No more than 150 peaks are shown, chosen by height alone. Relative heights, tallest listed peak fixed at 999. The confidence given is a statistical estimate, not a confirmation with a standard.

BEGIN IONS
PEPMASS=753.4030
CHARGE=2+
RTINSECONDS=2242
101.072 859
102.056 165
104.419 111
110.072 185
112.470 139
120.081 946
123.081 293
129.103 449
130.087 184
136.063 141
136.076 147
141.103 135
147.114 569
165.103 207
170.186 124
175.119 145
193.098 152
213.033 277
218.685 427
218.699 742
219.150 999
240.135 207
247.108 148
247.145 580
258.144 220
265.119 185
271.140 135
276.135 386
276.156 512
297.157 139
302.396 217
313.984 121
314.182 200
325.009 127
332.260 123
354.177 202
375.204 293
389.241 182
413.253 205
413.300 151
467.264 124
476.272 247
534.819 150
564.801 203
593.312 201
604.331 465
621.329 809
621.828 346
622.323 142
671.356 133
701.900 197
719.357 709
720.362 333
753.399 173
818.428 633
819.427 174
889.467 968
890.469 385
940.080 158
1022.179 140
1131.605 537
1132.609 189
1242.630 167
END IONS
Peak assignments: 147.114 = y1, 276.156 = y2, 389.241 = y3, 476.272 = y4, 604.331 = y5, 719.357 = y6, 818.428 = y7, 889.467 = y8, 1131.605 = y9, 247.145 = b2, 375.204 = b3, 129.103 = y1-H2O, 130.087 = y1-NH3, 258.144 = y2-H2O, 1242.630 = y10-NH3, 621.329 = y10-H2O^2, 671.356 = b5-NH3, 219.150 = a2, 753.399 = precursor^2, 276.135 = int(FQ), 314.182 = int(K[+114.0429]A), 413.253 = int(K[+114.0429]AV), 101.072 = immonium Q, 102.056 = immonium E, 120.081 = immonium F, 621.828 = y10-H2O^2 M+1, 720.362 = y6 M+1, 819.427 = y7 M+1, 890.469 = y8 M+1, 1132.609 = y9 M+1
Putative IDs:
- VFQK[+114.0429]AVDQSIEK [99%]
Molecular formula: C66H108N18O22
Theoretical neutral mass: 1504.7886 Da
Intensity explained: 67%
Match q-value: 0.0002
Source protein: Lysosome membrane protein 2 (SCARB2, Q14108)
Stretches of unproven order: V1-F2

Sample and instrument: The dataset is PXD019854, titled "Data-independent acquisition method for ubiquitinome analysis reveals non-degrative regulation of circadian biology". The sample was prepared from Homo sapiens. Recorded for this sample: strain: U2OS; material: cells; treatment: MG132 (proteasome inhibitor); dose: 10 µM; time: 4 h; medium: DMEM with 10% fetal bovine serum; extract: diGly (K-ε-GG) antibody enrichment; fraction: pool P1. Digestion was done with trypsin. The measurements used Q Exactive as the mass spectrometer and HCD for fragmentation.